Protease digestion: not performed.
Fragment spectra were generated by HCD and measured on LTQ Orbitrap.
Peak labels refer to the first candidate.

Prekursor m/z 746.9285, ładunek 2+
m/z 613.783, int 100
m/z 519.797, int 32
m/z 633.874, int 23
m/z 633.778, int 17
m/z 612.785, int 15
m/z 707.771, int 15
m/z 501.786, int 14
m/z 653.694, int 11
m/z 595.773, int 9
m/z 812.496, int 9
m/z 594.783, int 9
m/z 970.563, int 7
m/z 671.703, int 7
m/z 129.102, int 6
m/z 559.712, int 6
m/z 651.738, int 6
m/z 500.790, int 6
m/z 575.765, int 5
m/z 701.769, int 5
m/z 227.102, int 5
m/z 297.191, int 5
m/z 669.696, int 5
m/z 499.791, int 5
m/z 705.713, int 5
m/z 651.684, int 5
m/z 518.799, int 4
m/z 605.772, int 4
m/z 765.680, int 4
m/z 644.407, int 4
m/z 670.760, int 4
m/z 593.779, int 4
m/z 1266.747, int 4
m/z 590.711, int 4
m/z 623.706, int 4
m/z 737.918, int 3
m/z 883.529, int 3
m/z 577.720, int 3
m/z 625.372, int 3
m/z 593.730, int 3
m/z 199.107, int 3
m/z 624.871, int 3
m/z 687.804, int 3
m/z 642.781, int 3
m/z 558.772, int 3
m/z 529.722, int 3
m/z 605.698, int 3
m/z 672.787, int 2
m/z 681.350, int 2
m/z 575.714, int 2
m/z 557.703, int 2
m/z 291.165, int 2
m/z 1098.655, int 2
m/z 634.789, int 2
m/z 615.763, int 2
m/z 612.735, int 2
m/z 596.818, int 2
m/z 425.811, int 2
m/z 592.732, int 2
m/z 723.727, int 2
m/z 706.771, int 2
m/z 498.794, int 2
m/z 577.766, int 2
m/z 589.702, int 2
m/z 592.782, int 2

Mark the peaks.
y(3) +GSK at 291.165; y(6) +PKK at 644.407; y(8) +PA at 812.496; y(9) +A at 883.529; y(10) +S at 970.563; y(11) +K at 1098.655; y(13) +PA at 1266.747; y(13)++ at 633.874; b(2) +PE at 227.102; b(7) at 681.350; y(1)-H2O at 129.102; y(13)-H2O++ at 624.871; a(2) at 199.107; precursor-H2O++ at 737.918; y(13)-H2O++ isotope at 625.372

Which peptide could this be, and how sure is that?
1) PEPAKSAPAPKKGSK (almost certain)

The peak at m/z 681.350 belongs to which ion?
The annotation at m/z 681.350 is b(7), which stands for the first 7 residues (PEPAKSA), charge 1+.

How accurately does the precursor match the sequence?
From the calculated m/z, 746.9277, an error of +1.0 ppm follows.